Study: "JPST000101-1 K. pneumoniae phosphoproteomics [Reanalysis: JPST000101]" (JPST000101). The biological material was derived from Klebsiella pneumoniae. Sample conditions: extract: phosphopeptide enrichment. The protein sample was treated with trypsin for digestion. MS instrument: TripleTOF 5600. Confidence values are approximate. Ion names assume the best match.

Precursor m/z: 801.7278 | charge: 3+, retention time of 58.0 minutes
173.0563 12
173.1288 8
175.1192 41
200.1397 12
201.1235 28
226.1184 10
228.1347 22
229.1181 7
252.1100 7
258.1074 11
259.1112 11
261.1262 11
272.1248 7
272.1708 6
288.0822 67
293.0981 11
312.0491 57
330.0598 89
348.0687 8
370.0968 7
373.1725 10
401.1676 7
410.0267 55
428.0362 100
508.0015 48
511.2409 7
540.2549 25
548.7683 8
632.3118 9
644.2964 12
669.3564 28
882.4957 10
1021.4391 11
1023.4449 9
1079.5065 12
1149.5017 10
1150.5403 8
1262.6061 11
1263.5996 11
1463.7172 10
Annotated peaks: 644.2964 -> y(6) | 1021.4391 -> y(9) +DDF | 1149.5017 -> y(10) +K | 1262.6061 -> y(11) +I | 173.0563 -> b(2) +DG | 288.0822 -> b(3) +D | 401.1676 -> b(4) +I | 373.1725 -> a(4) | 1263.5996 -> y(11) M+1
Potential peptides:
1. DGDIVNIDVTVIKDDFHGDTSK | good
Modifications: none
Precursor error: +0.6 ppm
Intensity explained: 18%
Backbone bonds with an ion: 7 of 21
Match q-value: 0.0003
Precursor neutral mass: 2402.162 Da
Residues the ladder does not order: D1-G2, V5-V11, D14-F16, H17-K22